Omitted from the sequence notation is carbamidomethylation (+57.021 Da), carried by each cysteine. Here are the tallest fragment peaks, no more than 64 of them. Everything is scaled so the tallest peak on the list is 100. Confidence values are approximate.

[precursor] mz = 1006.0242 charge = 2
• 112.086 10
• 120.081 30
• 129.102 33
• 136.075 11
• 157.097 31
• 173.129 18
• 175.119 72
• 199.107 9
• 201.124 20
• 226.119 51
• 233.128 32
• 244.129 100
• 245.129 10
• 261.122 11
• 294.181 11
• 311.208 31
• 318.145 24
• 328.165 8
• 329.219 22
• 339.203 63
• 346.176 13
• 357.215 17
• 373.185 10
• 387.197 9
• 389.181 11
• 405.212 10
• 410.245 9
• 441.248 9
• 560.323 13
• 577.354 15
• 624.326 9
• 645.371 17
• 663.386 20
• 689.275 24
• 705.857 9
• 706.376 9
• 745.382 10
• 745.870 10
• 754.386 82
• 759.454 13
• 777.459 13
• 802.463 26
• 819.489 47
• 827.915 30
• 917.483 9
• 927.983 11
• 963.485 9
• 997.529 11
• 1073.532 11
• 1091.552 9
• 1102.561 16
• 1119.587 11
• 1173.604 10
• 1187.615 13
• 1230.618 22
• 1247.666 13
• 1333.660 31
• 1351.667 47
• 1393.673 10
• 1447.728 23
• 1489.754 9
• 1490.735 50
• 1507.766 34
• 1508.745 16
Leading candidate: GVSLFPYGAGAGDLEFVRR, probability 99%
Calculated mass: 2010.0323 Da; Explained intensity: 73%; Measured neutral mass: 2010.034 Da
Marked peaks: {"y1": 175.119, "y4": 577.354, "y6": 819.489, "y10": 1119.587, "y12": 1247.666, "y12 2+": 624.326, "y13 2+": 705.857, "y14": 1507.766, "y14 2+": 754.386, "y15 2+": 827.915, "y17 2+": 927.983, "b2": 157.097, "b3": 244.129, "b4": 357.215, "y4-NH3": 560.323, "y6-NH3": 802.463, "y7-NH3": 917.483, "y10-NH3": 1102.561, "y11-NH3": 1173.604, "y12-NH3": 1230.618, "y13-NH3": 1393.673, "y14-H2O": 1489.754, "y14-NH3": 1490.735, "y14-H2O 2+": 745.382, "y14-NH3 2+": 745.870, "b3-H2O": 226.119, "b4-H2O": 339.203, "a2": 129.102, "a4": 329.219, "p-NH3 2+": 997.529, "internal SL-CO": 173.129, "internal SL": 201.124, "internal PY-CO": 233.128, "internal FP": 245.129, "internal PY": 261.122, "internal PYG": 318.145, "internal PYGA": 389.181, "immonium R-NH3": 112.086, "immonium F": 120.081, "immonium Y": 136.075}

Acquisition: Sample conditions: run type: standard. Fragmentation = HCD. No biological sample was used; the peptides were synthesised.